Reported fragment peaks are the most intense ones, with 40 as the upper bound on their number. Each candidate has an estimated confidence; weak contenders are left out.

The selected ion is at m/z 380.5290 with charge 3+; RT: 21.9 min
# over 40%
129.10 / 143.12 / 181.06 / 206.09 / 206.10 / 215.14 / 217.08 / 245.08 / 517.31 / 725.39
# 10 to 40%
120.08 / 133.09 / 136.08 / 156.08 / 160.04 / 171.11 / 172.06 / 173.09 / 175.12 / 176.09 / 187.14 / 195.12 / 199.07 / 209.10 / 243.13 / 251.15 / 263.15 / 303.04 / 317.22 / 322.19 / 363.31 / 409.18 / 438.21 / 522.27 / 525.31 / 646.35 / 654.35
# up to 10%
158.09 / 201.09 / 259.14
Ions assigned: y3 = 317.22, y5 = 525.31, y6 = 654.35, y7 = 725.39, b2 = 245.08, y1-H2O = 129.10, a2 = 217.08
Best hit: DEAVAEAHLGK
Confidence in the match: 0.99
Elemental formula: C48H78N14O18
Error: +2.9 ppm
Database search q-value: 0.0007
Source protein: Adenosylhomocysteinase (AHCY, P23526)
Location: 391-401
Protein's organism: Homo sapiens
Measured neutral mass: 1138.565 Da
Order not shown by the fragments: D1-E2, A3-V4, A7-H8, L9-K11

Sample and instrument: Derived from Homo sapiens. Conditioned medium collected 24 h after 10 µM forskolin stimulation; 10 kDa filtrate peptides desalted by C18 and SCX STAGE tips; nano-LC on Poroshell C18 (95 min gradient), Orbitrap HF-X, data-dependent top-15 HCD. Protease: trypsin. The technique used to fragment the peptides was HCD.